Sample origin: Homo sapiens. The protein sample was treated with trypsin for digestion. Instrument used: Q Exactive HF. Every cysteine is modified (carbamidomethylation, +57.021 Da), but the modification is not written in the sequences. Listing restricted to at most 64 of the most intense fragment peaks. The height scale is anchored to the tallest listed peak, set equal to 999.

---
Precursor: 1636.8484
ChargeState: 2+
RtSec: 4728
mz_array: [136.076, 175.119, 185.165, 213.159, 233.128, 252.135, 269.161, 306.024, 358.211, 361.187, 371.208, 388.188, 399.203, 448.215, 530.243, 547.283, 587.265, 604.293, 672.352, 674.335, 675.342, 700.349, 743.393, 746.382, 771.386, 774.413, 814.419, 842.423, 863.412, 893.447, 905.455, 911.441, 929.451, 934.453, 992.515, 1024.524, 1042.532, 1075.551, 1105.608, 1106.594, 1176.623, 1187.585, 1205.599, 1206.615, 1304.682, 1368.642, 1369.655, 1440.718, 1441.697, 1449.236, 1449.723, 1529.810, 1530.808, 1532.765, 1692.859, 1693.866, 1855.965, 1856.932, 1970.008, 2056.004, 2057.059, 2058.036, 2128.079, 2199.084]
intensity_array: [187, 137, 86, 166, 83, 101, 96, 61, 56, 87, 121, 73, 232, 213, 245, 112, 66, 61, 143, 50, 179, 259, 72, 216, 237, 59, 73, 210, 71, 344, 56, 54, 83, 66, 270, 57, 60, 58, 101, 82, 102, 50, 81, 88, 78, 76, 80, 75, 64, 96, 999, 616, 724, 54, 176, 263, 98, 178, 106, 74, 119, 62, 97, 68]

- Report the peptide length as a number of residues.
  30 residues long.

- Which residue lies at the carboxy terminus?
  That is arginine (R).

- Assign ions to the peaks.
  y1 (175.119); y3 (361.187); y4 (448.215); y5 (547.283); y6 (675.342); y7 (746.382); y8 (893.447); y9 (992.515); y10 (1105.608); y11 (1176.623); y14 (1529.810); y15 (1692.859); y16 (1855.965); y27^2 (1449.236); b2 (213.159); b7 (774.413); b8 (905.455); b10 (1075.551); b13 (1304.682); y27-NH3^2 (1440.718); b3-H2O (358.211); a2 (185.165); int PPG (252.135); int PPGF (399.203); int PPGFM (530.243); int PPGFMG (587.265); immonium Y (136.076); y14 13C (1530.808); y15 13C (1693.866)

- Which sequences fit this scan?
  {"LVYPPGFMGLAASLYYPQQAIVFAQVSGER": "firm"}

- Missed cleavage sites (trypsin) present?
  None present.

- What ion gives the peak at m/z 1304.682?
  That peak, m/z 1304.682, is b13: the first 13 residues (LVYPPGFMGLAAS), charge 1+.

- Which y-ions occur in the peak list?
  y1, y3, y4, y5, y6, y7, y8, y9, y10, y11, y14, y15, y16 and y27.